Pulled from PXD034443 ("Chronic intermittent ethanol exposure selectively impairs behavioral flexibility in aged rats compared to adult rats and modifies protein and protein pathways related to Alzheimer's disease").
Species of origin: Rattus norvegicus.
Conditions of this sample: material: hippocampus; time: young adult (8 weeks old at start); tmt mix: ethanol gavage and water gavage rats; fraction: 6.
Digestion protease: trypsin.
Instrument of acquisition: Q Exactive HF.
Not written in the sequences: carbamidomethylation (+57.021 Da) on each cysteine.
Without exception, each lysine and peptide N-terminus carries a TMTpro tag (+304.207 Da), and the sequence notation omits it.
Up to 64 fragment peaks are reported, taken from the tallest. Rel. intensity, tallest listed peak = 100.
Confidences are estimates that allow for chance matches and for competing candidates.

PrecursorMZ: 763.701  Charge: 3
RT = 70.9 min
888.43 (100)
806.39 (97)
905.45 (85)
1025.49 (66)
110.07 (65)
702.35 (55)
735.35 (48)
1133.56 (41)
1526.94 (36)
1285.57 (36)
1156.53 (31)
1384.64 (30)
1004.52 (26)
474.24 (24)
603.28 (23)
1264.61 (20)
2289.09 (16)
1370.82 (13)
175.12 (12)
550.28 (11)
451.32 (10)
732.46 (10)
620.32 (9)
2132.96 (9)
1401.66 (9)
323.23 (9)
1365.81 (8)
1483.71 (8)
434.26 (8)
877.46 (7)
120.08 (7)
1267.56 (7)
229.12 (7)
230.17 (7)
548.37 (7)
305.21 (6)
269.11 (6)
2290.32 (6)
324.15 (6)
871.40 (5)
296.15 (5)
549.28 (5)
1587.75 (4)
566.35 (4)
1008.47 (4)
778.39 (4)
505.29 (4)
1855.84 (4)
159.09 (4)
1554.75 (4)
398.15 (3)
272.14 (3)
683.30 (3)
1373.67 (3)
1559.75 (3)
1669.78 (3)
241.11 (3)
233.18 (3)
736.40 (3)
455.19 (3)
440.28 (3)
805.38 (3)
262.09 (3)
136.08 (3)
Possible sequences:
  EADDAVVEMHWVEGQNR: confident
Mods: only the fixed ones; Molecular formula: C91[13C]7H150N26[15N]2O33S; Calculated monoisotopic mass: 2288.0816 Da; Cleavages seen: 14 of 16; Protein: U6 small nuclear RNA (adenine-(43)-N(6))-methyltransferase (Mettl16, D3Z9M1); Residues whose order the peaks leave open: G14-N16
Ion assignments: 110.07: immonium H, 159.09: immonium W, 175.12: y1, 229.12: int(VE), 241.11: int(MH-CO), 269.11: int(MH), 272.14: y2-NH3, 296.15: int(HW-CO), 305.21: tag ion, 324.15: int(HW), 398.15: int(EMH), 434.26: b1, 455.19: int(MHW), 474.24: y4, 505.29: b2, 603.28: y5, 620.32: b3, 702.35: y6, 735.35: b4, 778.39: a5, 806.39: b5, 871.40: y7-NH3, 877.46: a6, 888.43: y7, 905.45: b6, 1004.52: b7, 1008.47: y8-NH3, 1025.49: y8, 1133.56: b8, 1156.53: y9, 1264.61: b9, 1267.56: y10-H2O, 1285.57: y10, 1373.67: a10, 1384.64: y11, 1401.66: b10, 1483.71: y12, 1554.75: y13, 1559.75: a11, 1587.75: b11, 1669.78: y14, 1855.84: y16, 2289.09: precursor